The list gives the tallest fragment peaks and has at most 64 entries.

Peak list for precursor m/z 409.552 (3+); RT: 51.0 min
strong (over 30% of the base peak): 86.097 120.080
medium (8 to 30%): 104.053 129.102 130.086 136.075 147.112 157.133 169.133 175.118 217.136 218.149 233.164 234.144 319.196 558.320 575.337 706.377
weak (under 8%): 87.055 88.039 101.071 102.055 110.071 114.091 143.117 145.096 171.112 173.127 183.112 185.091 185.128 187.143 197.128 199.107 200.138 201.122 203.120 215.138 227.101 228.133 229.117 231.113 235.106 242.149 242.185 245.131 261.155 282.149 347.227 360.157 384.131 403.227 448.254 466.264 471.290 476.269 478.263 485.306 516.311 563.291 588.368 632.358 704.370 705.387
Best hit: LKEENFFTAK (confident)
Calculated monoisotopic mass: 1225.6343 Da
Cleavages seen: 5 of 9
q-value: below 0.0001
Organism: Sparus aurata
Order not fixed by the main ion series: L1-K2, E3-F6
Interpreted peaks:
- L/I immonium, 86.097
- N immonium, 87.055
- E immonium, 102.055
- F immonium, 120.080
- y1-H2O, 129.102
- y1-NH3, 130.086
- y1, 147.112
- y2-H2O, 200.138
- y2-NH3, 201.122
- y2, 218.149
- b2, 242.185
- y3, 319.196
- y4-H2O, 448.254
- y4, 466.264

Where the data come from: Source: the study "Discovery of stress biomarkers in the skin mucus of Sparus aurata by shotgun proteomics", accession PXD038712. This sample is of Sparus aurata origin. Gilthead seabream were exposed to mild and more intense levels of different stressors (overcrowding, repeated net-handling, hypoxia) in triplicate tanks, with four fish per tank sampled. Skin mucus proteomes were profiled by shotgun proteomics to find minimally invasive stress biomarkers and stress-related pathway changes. Sample details: material: skin mucus; treatment: hypoxia. The proteins were cleaved with trypsin. The instrument used was Q Exactive.